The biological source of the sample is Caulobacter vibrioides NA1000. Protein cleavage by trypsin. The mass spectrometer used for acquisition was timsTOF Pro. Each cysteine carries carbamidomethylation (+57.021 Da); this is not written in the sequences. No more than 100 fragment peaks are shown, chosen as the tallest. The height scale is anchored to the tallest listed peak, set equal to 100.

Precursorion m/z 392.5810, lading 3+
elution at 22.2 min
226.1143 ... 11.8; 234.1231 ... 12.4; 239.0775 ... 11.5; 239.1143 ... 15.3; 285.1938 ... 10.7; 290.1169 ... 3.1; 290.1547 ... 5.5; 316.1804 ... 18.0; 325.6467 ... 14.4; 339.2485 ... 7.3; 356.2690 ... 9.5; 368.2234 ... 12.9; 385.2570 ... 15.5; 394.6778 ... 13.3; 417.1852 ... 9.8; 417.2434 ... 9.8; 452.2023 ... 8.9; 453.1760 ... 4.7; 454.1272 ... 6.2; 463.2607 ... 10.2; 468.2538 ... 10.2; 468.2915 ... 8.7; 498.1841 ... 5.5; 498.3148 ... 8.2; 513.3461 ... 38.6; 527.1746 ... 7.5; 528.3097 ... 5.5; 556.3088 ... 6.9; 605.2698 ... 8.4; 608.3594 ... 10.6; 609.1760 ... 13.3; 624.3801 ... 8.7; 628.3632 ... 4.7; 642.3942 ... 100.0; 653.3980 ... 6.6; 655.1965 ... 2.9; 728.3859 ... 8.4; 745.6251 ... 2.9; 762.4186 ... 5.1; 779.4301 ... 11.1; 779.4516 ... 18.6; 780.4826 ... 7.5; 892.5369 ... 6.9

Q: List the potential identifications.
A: LVAIHEKPLR (confidence 99%)

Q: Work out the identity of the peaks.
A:
385.2570  y3
513.3461  y4
624.3801  y5-H2O
642.3942  y5
762.4186  y6-NH3
779.4516  y6
892.5369  y7

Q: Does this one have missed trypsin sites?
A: None were missed.

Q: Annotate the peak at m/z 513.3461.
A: You are looking at y4 at m/z 513.3461, which corresponds to the last 4 residues (KPLR), charge 1+.